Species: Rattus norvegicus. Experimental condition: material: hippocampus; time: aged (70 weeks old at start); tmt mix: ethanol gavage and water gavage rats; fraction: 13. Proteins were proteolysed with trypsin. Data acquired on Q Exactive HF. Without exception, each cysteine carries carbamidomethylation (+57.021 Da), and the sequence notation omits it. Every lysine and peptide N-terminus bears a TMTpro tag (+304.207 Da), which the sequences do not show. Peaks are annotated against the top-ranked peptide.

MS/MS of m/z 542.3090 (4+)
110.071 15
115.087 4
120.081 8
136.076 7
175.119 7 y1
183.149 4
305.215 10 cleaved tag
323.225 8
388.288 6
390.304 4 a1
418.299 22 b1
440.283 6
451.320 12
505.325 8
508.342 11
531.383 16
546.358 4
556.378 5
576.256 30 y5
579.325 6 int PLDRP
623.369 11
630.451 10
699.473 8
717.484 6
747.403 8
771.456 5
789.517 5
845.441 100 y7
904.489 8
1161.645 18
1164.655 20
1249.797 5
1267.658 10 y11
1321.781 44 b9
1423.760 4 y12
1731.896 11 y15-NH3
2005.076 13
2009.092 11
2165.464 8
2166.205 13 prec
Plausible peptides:
  LPLDRPLPDLRPSGCR	probable, 90%
Modified residues: only the fixed ones | Molecular formula: C88[13C]7H161N27[15N]2O26S | Error: +0.2 ppm | Share of listed intensity explained: 51% | Cleavages seen: 6 of 15 | Measured neutral mass: 2165.207 Da